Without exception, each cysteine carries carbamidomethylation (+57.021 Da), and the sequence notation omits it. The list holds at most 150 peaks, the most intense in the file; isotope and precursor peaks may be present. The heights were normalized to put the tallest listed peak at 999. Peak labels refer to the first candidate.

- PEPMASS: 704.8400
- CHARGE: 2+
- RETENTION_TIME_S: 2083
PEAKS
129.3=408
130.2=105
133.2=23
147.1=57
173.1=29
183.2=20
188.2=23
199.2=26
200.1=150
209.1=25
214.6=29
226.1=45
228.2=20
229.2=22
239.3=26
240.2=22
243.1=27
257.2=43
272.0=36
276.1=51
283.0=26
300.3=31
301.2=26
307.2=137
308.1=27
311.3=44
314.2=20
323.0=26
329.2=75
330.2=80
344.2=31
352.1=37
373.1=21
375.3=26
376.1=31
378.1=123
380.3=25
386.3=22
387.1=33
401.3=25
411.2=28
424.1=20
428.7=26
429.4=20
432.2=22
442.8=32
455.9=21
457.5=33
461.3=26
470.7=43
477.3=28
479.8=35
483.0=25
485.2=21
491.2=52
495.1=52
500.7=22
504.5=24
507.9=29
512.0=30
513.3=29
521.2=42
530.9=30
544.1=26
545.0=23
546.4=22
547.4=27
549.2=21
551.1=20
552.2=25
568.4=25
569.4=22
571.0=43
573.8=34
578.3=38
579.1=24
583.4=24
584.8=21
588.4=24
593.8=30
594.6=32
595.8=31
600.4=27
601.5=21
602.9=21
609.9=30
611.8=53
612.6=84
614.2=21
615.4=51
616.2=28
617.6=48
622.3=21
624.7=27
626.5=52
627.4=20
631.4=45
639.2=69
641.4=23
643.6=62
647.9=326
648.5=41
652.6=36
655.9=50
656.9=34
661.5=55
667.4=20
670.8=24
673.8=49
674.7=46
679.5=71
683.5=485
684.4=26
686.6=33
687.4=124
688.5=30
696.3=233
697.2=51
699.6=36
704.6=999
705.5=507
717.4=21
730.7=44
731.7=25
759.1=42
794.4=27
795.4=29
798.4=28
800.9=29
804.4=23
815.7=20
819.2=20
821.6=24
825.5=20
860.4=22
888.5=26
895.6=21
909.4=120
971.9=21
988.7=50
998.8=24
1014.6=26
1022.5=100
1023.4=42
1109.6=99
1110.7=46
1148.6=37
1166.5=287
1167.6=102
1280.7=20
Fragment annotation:
  147.1 y_1 +K
  307.2 y_2 +C
  378.1 y_3 +A
  491.2 y_4 +I
  578.3 y_5 +S
  679.5 y_6 +T
  794.4 y_7 +D
  909.4 y_8 +D
  1022.5 y_9 +L
  1109.6 y_10 +S
  1166.5 y_11 +G
  647.9 y_12²⁺ +K
  243.1 b_2 +(carb)-AK
  300.3 b_3 +G
  615.4 b_6 +SLD
  1148.6 y_11-H2O
  226.1 b_2-NH3
  696.3 prec-H2O²⁺
  1023.4 y_9 M+1
  1110.7 y_10 M+1
  1167.6 y_11 M+1
Leading candidate: (carb)-AKGSLDDTSIACK 85%
Modified residues: carbamylation on the N-terminus | Formula: C56H97N17O23S | Calculated mass: 1407.6664 Da | Backbone bonds with an ion: 12 of 12 | Precursor neutral mass: 1407.665 Da | Order taken from the database: none

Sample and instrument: The sample was sourced from Methylorubrum extorquens PA1. Conditions of this sample: strain: PA1; material: bacterial cells. The peptides come from proteins digested with trypsin. Instrument: Orbitrap Fusion (fragmentation by HCD). Fragments were measured at unit resolution, so match them within 0.5 m/z.